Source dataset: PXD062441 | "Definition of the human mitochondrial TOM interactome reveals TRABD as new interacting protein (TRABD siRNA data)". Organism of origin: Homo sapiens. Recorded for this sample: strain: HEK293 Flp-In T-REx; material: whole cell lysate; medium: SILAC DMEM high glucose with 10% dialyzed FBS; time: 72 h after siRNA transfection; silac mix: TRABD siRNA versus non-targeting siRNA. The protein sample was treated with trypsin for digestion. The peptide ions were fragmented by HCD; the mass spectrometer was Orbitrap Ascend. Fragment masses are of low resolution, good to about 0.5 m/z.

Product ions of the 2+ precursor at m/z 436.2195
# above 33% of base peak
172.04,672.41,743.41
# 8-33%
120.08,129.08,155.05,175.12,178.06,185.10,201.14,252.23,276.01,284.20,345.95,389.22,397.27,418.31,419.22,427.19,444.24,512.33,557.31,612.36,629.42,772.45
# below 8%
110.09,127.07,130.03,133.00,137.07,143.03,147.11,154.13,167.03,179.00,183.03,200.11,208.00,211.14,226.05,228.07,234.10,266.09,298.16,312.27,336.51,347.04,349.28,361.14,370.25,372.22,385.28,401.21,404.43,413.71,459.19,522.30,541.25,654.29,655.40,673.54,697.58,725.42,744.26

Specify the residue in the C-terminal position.
Arginine (R)

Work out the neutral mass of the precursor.
870.424 Da = 2 × (m/z − 1.00728).

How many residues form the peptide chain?
The peptide is 7 residues long.

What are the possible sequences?
QADIC[Carbamidomethyl]VR[Label:13C(6)15N(4)]
Estimated confidence: 0.99

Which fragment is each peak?
172.04 [a2] | 183.03 [b2-17] | 185.10 [y1] | 200.11 [b2] | 284.20 [y2] | 298.16 [b3-17] | 372.22 [y6^2] | 444.24 [y3] | 557.31 [y4] | 654.29 [y5-18] | 655.40 [y5-17] | 672.41 [y5] | 673.54 [y5+i] | 725.42 [y6-18] | 743.41 [y6] | 744.26 [y6+i]

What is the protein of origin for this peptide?
Sister chromatid cohesion protein PDS5 homolog A (PDS5A, Q29RF7), residues 585 to 591.